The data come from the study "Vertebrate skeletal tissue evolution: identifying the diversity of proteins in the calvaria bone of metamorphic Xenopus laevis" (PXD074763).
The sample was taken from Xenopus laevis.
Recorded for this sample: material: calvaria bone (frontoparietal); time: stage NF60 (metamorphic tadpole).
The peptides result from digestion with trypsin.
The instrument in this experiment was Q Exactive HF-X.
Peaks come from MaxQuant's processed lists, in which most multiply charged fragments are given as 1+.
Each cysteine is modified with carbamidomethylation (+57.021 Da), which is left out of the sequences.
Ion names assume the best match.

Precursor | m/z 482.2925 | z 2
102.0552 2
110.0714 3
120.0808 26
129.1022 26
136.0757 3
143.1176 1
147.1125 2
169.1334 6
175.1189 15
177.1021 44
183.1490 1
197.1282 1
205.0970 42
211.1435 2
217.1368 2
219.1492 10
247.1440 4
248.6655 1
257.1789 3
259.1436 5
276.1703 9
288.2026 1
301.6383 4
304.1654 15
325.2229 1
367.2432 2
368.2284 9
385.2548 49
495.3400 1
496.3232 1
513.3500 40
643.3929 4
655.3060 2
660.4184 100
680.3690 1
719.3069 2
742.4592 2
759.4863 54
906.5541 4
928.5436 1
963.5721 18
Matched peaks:
- 175.1189: y1+
- 288.2026: y2+
- 385.2548: y3+
- 513.3500: y4+
- 257.1789: y4++
- 660.4184: y5+
- 759.4863: y6+
- 906.5541: y7+
- 205.0970: b2+
- 304.1654: b3+
- 367.2432: y3-H2O+
- 368.2284: y3-NH3+
- 495.3400: y4-H2O+
- 496.3232: y4-NH3+
- 248.6655: y4-NH3++
- 643.3929: y5-NH3+
- 742.4592: y6-NH3+
- 177.1021: a2+
- 276.1703: a3+
- 963.5721: p+
- 183.1490: int PL-CO
- 211.1435: int PL
- 219.1492: int FV-CO
- 247.1440: int FV
- 120.0808: Imm-F
Sequence: GFVFKPLR [99%]
Modifications: none; Molecular formula: C48H74N12O9; Share of listed intensity explained: 88%; Bond coverage: 7 of 7; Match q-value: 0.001; Stretches of unproven order: none